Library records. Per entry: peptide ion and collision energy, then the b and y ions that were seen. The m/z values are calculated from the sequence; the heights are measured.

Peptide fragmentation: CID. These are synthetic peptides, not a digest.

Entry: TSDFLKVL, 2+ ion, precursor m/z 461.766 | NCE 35
132.102 5 (y1)
189.087 32 (b2)
231.170 22 (y2)
304.114 20 (b3)
310.213 1 (y5(2+))
346.684 2 (b6(2+))
359.265 26 (y3)
367.726 5 (y6(2+))
396.219 30 (b7(2+))
411.242 4 (y7(2+))
451.182 13 (b4)
472.349 25 (y4)
564.266 32 (b5)
619.418 33 (y5)
692.361 24 (b6)
734.445 100 (y6)
791.430 79 (b7)
821.477 6 (y7)

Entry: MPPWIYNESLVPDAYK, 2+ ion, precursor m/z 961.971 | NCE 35
310.176 2 (y2)
381.213 12 (y3)
496.240 3 (y4)
512.233 7 (b4)
593.293 100 (y5)
625.317 22 (b5)
692.361 20 (y6)
788.380 11 (b6)
805.445 6 (y7)
847.925 60 (y14(2+))
892.477 14 (y8)
896.451 95 (y15(2+))
902.423 5 (b7)
1021.520 9 (y9)
1031.465 8 (b8)
1118.498 3 (b9)
1135.563 20 (y10)
1231.582 12 (b10)
1298.626 52 (y11)
1330.650 68 (b11)
1411.710 18 (y12)
1542.730 3 (b13)
1597.790 4 (y13)
1613.767 4 (b14)
1694.842 33 (y14)
1776.830 2 (b15)

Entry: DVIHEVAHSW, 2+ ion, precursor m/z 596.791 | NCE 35
205.097 7 (y1)
215.103 7 (b2)
292.129 34 (y2)
328.187 4 (b3)
429.188 22 (y3)
433.201 69 (y7(2+))
451.230 41 (b8(2+))
465.246 30 (b4)
489.743 60 (y8(2+))
494.746 100 (b9(2+))
500.225 12 (y4)
539.277 17 (y9(2+))
594.288 1 (b5)
599.294 10 (y5)
693.357 25 (b6)
728.336 38 (y6)
764.394 44 (b7)
865.395 48 (y7)
901.453 38 (b8)
978.479 9 (y8)
988.485 6 (b9)

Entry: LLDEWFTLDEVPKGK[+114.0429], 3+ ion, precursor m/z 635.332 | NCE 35
227.175 5 (b2)
261.156 2 (y1)
272.166 7 (y4(2+))
318.177 2 (y2)
321.700 3 (y5(2+))
342.202 3 (b3)
443.735 3 (y7(2+))
446.272 2 (y3)
471.245 5 (b4)
500.277 6 (y8(2+))
543.325 100 (y4)
550.801 8 (y9(2+))
624.335 10 (y10(2+))
642.393 6 (y5)
657.324 9 (b5)
717.375 12 (y11(2+))
771.436 6 (y6)
781.896 7 (y12(2+))
793.909 1 (b13(2+))
804.393 9 (b6)
822.419 2 (b14(2+))
839.410 43 (y13(2+))
886.463 8 (y7)
895.952 16 (y14(2+))
905.440 4 (b7)
1018.524 4 (b8)
1133.551 3 (b9)
1262.594 17 (b10)
1361.662 2 (b11)

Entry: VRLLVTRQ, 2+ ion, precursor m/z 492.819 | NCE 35
147.076 15 (y1)
241.676 2 (b4(2+))
256.177 20 (b2)
303.178 5 (y2)
341.734 5 (b6(2+))
365.235 5 (y6(2+))
369.261 15 (b3)
404.225 17 (y3)
419.785 100 (b7(2+))
443.285 17 (y7(2+))
482.345 15 (b4)
503.294 17 (y4)
581.413 34 (b5)
616.378 27 (y5)
682.461 20 (b6)
729.462 66 (y6)
838.562 27 (b7)

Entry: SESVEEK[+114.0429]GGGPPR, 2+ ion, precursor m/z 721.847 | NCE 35
217.082 4 (b2)
272.172 3 (y2)
304.114 5 (b3)
369.224 47 (y3)
391.717 1 (y7(2+))
403.182 2 (b4)
426.246 22 (y4)
456.238 2 (y8(2+))
483.267 29 (y5)
520.760 5 (y9(2+))
532.225 5 (b5)
540.289 100 (y6)
570.294 14 (y10(2+))
613.810 51 (y11(2+))
661.268 7 (b6)
678.331 2 (y12(2+))
782.427 39 (y7)
903.405 30 (b7)
911.469 44 (y8)
960.427 9 (b8)
1017.448 10 (b9)
1040.512 53 (y9)
1074.470 31 (b10)
1139.580 5 (y10)
1171.523 3 (b11)
1226.612 6 (y11)
1268.575 3 (b12)